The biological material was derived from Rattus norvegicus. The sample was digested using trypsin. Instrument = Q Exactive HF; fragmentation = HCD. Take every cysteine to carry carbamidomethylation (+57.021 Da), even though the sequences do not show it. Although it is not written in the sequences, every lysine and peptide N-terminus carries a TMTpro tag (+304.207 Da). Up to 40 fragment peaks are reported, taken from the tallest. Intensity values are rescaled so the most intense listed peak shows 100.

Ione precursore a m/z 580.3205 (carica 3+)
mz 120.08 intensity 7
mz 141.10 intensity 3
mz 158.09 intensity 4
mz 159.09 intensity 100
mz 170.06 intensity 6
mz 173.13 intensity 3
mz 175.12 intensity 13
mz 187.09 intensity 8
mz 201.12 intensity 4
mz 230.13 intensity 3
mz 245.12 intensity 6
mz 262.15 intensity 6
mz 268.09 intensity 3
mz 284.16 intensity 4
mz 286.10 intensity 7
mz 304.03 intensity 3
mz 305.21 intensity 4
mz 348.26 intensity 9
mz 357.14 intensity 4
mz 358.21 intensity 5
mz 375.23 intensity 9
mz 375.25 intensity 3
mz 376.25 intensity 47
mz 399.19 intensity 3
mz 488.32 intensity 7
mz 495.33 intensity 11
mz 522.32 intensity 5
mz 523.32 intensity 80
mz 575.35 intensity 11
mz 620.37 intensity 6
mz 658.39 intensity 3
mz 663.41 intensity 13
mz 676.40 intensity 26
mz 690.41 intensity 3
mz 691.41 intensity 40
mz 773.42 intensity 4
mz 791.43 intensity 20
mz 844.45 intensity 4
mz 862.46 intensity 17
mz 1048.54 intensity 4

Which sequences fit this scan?
AFPAWADTSILSR 0.99

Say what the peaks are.
immonium W 159.09; b2 523.32; b1 376.25; b4 691.41; y6 676.40; y7 791.43; y8 862.46; y1 175.12; a4 663.41; y5 575.35; a2 495.33; y3 375.23; a1 348.26; y4 488.32; immonium F 120.08; y2-NH3 245.12; y2 262.15; b3 620.37; y3-NH3 358.21; intact tag 305.21; y9 1048.54; y8-H2O 844.45; int SI 201.12; y1-NH3 158.09; y7-H2O 773.42; int SI-CO 173.13; y6-H2O 658.39

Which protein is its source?
Methylmalonate-semialdehyde/malonate-semialdehyde dehydrogenase [acylating], mitochondrial (Aldh6a1, Q02253), residues 89 to 101.